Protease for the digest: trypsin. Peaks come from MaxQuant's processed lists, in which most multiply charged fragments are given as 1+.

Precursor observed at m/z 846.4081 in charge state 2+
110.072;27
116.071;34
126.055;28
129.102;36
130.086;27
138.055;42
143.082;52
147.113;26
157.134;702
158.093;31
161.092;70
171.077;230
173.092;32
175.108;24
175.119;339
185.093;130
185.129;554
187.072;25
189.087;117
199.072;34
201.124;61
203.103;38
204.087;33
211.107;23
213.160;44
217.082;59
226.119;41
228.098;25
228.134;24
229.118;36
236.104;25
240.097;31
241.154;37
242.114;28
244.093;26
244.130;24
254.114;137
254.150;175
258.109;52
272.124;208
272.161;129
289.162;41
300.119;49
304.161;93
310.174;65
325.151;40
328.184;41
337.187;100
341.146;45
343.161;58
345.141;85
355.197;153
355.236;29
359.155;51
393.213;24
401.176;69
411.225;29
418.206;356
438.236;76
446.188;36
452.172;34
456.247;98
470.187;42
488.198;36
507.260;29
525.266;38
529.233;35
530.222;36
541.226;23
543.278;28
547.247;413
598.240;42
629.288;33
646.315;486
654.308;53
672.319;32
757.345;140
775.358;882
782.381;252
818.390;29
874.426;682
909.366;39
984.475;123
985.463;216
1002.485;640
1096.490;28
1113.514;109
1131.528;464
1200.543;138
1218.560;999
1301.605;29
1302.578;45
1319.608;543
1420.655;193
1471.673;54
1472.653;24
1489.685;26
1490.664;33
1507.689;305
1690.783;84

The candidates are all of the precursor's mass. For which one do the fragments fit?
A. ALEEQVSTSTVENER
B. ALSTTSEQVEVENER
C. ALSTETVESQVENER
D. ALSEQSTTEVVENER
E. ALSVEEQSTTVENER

ALSTTSEQVEVENER (B). b and y ions matched to peaks: 7 for A, 16 for B, 10 for C, 11 for D and 9 for E.

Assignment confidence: 99%
Matched peaks:
- 157.13: a(2)
- 158.09: y(1)-NH3
- 161.09: int(ST-CO)
- 171.08: int(ST-H2O)
- 175.11: int(TT-CO)
- 175.12: y(1)
- 185.09: int(TT-H2O)
- 185.13: b(2)
- 189.09: int(ST)
- 199.07: int(SE-H2O)
- 201.12: int(LS)
- 203.10: int(TT)
- 211.11: int(VE-H2O)
- 217.08: int(SE)
- 228.13: int(QV)
- 229.12: int(VE)
- 240.10: int(EQ-H2O)
- 244.09: int(EN)
- 254.15: b(3)-H2O
- 258.11: int(EQ)
- 272.16: b(3)
- 304.16: y(2)
- 310.17: int(VEV-H2O)
- 325.15: int(VEN-H2O)
- 328.18: int(VEV)
- 343.16: int(VEN)
- 345.14: int(SEQ)
- 355.20: b(4)-H2O
- 401.18: y(3)-NH3
- 418.21: y(3)
- 446.19: int(TSEQ)
- 456.25: b(5)-H2O
- 529.23: y(4)-H2O
- 530.22: y(4)-NH3
- 543.28: b(6)-H2O
- 547.25: y(4)
- 629.29: y(5)-NH3
- 646.32: y(5)
- 672.32: b(7)-H2O
- 757.35: y(6)-H2O
- 775.36: y(6)
- 818.39: b(8)
- 874.43: y(7)
- 984.48: y(8)-H2O
- 985.46: y(8)-NH3
- 1002.49: y(8)
- 1113.51: y(9)-H2O
- 1131.53: y(9)
- 1200.54: y(10)-H2O
- 1218.56: y(10)
- 1301.61: y(11)-H2O
- 1302.58: y(11)-NH3
- 1319.61: y(11)
- 1420.66: y(12)
- 1489.69: y(13)-H2O
- 1490.66: y(13)-NH3
- 1507.69: y(13)